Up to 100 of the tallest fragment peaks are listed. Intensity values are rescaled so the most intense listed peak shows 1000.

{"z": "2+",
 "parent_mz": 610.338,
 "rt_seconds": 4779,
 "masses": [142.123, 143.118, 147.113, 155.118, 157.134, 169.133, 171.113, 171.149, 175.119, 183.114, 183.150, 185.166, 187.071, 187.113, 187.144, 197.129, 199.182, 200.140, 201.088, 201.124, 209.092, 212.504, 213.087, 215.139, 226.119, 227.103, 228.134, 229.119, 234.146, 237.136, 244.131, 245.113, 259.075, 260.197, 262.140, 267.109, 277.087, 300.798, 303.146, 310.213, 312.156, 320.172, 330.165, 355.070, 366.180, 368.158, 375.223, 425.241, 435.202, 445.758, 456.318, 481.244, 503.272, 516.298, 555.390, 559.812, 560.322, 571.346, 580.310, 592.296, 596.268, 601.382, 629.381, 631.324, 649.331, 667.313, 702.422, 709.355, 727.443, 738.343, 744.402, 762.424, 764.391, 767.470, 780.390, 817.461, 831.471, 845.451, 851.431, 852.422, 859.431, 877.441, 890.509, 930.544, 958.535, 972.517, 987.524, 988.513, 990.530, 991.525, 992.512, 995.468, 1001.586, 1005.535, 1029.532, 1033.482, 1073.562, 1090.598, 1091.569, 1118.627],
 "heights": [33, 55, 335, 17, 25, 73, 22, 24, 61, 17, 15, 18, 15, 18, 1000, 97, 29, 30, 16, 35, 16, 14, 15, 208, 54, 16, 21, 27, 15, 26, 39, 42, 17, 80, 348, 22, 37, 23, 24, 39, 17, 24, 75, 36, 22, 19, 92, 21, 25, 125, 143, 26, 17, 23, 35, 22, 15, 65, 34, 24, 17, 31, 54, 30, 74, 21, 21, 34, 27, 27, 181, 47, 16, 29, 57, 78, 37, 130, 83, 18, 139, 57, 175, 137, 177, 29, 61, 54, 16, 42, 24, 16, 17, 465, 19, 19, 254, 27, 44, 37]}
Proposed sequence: TLDYRPVIDK (confidence 99%)
Mods: none | Chemical formula: C55H90N14O17 | Calculated monoisotopic mass: 1218.6608 Da | Bonds covered: 8 of 9 | Peptide ends: one end was not made by the enzyme | Order taken from the database: P6-V7
Fragment matches: 147.113 y1+, 187.144 a2+, 197.129 b2-H2O+, 201.124 int LD-CO, 215.139 b2+, 229.119 int LD, 244.131 y2-H2O+, 245.113 y2-NH3+, 262.140 y2+, 310.213 int PVI, 312.156 b3-H2O+, 320.172 int YR, 330.165 b3+, 375.223 y3+, 425.241 int PVID, 445.758 y7++, 503.272 y8++, 559.812 y9++, 571.346 y5+, 631.324 b5-H2O+, 649.331 b5+, 727.443 y6+, 817.461 a7+, 845.451 b7+, 890.509 y7+, 930.544 a8+, 958.535 b8+, 987.524 y8-H2O+, 988.513 y8-NH3+, 1005.535 y8+, 1073.562 b9+, 1118.627 y9+

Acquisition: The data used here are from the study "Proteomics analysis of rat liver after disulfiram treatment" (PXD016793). Organism: Rattus norvegicus. Experimental condition: strain: Sprague-Dawley; material: liver; treatment: disulfiram; dose: 100 mg/kg body weight; medium: standard diet; time: 12 weeks. Protease used: trypsin. Tandem mass spectra were obtained on Q Exactive by means of HCD fragmentation.